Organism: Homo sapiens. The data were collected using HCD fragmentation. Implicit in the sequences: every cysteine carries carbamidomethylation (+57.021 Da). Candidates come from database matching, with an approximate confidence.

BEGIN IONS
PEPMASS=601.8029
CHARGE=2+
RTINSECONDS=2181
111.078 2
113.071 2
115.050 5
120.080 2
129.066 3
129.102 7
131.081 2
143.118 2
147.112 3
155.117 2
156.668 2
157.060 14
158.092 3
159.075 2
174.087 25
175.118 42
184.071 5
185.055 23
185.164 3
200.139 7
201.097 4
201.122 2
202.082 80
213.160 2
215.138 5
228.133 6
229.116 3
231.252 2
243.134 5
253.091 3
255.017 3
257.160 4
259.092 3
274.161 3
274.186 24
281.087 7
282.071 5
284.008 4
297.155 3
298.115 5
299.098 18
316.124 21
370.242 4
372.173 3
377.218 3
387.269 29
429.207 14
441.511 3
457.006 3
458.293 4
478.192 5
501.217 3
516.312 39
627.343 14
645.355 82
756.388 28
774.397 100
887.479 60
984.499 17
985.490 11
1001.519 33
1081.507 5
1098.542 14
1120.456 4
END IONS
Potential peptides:
1) NSNLEEEIVR (high)
Chemical formula: C49H83N15O20
Calculated mass: 1201.5939 Da
Precursor error: -2.2 ppm
Bonds covered: 8 of 9
From protein: Ras association domain-containing protein 8 (RASSF8, Q8NHQ8)
Taxon: Homo sapiens
Fragment assignments: {"175.118": "y1", "274.186": "y2", "387.269": "y3", "516.312": "y4", "645.355": "y5", "774.397": "y6", "887.479": "y7", "1001.519": "y8", "202.082": "b2", "316.124": "b3", "429.207": "b4", "158.092": "y1-NH3", "257.160": "y2-NH3", "370.242": "y3-NH3", "627.343": "y5-H2O", "756.388": "y6-H2O", "984.499": "y8-NH3", "184.071": "b2-H2O", "185.055": "b2-NH3", "298.115": "b3-H2O", "299.098": "b3-NH3", "174.087": "a2", "185.164": "int(IV-CO)", "200.139": "int(NL-CO)", "213.160": "int(IV)", "215.138": "int(LE-CO)", "228.133": "int(NL)", "243.134": "int(LE)", "259.092": "int(EE)", "372.173": "int(LEE)", "501.217": "int(LEEE)"}